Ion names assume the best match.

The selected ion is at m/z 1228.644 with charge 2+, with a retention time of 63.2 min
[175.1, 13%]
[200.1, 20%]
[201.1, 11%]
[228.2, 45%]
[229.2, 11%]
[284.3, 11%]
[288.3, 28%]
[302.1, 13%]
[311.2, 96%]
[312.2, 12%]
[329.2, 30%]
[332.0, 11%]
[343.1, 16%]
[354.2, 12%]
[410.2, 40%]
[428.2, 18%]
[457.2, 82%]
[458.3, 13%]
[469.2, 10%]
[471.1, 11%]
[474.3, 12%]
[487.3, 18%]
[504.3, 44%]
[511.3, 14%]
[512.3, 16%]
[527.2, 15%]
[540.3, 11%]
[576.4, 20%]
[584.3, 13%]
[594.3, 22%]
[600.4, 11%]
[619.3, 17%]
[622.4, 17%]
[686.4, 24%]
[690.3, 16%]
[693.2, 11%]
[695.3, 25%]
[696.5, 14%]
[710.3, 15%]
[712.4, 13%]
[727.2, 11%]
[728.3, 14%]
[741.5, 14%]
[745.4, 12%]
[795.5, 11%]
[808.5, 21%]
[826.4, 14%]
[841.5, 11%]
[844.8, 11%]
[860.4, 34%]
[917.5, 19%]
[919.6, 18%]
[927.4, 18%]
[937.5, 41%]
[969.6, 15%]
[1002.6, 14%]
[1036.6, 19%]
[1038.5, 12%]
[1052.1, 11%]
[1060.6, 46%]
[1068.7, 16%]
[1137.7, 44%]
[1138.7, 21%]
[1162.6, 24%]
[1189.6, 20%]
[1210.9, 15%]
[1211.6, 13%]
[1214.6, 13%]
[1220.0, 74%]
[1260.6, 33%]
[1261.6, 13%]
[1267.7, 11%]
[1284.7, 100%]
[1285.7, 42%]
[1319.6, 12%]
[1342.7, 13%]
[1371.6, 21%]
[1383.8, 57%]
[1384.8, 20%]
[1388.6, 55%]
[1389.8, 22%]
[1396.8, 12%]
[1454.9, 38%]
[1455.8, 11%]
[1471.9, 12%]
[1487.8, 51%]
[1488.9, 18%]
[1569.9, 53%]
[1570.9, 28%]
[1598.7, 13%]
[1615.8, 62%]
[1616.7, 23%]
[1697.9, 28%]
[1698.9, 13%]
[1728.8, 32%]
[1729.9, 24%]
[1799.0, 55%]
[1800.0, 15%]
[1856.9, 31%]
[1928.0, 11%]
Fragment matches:
457.2 → y4
594.3 → y5 +H
695.3 → y6 +T
808.5 → y7 +L
937.5 → y8 +E
1036.6 → y9 +V
1137.7 → y10 +T
1284.7 → y11 +F
1383.8 → y12 +V
1454.9 → y13 +A
1569.9 → y14 +D
1697.9 → y15 +Q
1799.0 → y16 +T
1928.0 → y17 +E
228.2 → b2 +NL
329.2 → b3 +T
428.2 → b4 +V
1002.6 → b9
1319.6 → b12 +AVF
576.4 → y5-H2O
1267.7 → y11-NH3
311.2 → b3-H2O
410.2 → b4-H2O
511.3 → b5-H2O
512.3 → b5-NH3
741.5 → b7-H2O
200.1 → a2
1220.0 → parent-H2O++
458.3 → y4 13C
1138.7 → y10 13C
1285.7 → y11 13C
1384.8 → y12 13C
1455.8 → y13 13C
1570.9 → y14 13C
1698.9 → y15 13C
1800.0 → y16 13C
First choice: NLTVTETQDAVFTVELTHPNVK (90%)
Modifications: none
Molecular formula: C108H174N28O37
Calculated monoisotopic mass: 2455.2595 Da
From protein: Titin (TTN, Q8WZ42)
Protein positions: 2715-2736
Taxon: Homo sapiens
Observed mass: 2455.273 Da
Stretches of unproven order: N1-L2, P19-K22

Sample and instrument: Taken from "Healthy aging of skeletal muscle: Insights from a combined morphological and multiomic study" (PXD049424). The sample comes from Homo sapiens. Sample details: material: skeletal muscle biopsy; clinical group: healthy (no neuromuscular disorder); extract: whole tissue protein lysate, tryptic digest. The peptides come from proteins digested with trypsin. Fragmentation by HCD; spectra measured on Orbitrap Fusion Lumos. Expect fragment mass errors of up to 0.5 m/z.